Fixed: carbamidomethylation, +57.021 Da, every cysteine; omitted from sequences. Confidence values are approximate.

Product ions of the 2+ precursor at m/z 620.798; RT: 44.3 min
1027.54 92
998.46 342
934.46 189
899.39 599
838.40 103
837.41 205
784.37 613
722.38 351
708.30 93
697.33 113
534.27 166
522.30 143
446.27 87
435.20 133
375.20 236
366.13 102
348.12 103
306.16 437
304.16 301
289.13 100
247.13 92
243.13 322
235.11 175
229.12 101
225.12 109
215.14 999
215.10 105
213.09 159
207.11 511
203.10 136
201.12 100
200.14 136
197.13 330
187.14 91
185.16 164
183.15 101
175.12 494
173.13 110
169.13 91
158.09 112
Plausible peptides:
  ELVDSYVEMR: 0.99
PTMs: none
Molecular formula: C53H85N13O19S
Bonds covered: 8 of 9
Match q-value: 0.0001
Protein match: DNA helicase (MMYC01_204575, A0A175W509)
Location: 835-844
Organism: Madurella mycetomatis
Residues the ladder does not order: E1-L2
Annotated peaks: {"158.09": "y1-NH3", "175.12": "y1", "201.12": "int. VE-CO", "215.10": "int. VD", "215.14": "a2", "225.12": "b2-H2O", "229.12": "int. VE", "243.13": "b2", "289.13": "y2-NH3", "306.16": "y2", "348.12": "int. DSY-H2O", "366.13": "int. DSY", "435.20": "y3", "534.27": "y4", "697.33": "y5", "784.37": "y6", "899.39": "y7", "998.46": "y8"}

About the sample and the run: Taxonomy: Madurella mycetomatis. The sample: strain: MM55; material: mycelia; treatment: iron limitation; time: 7 days; medium: iron-deplete yeast nitrogen base with glucose and glutamine, pH 6.5; extract: SDS lysate, FASP tryptic digest. The protease used was trypsin. Fragmentation: HCD; instrument: Q Exactive.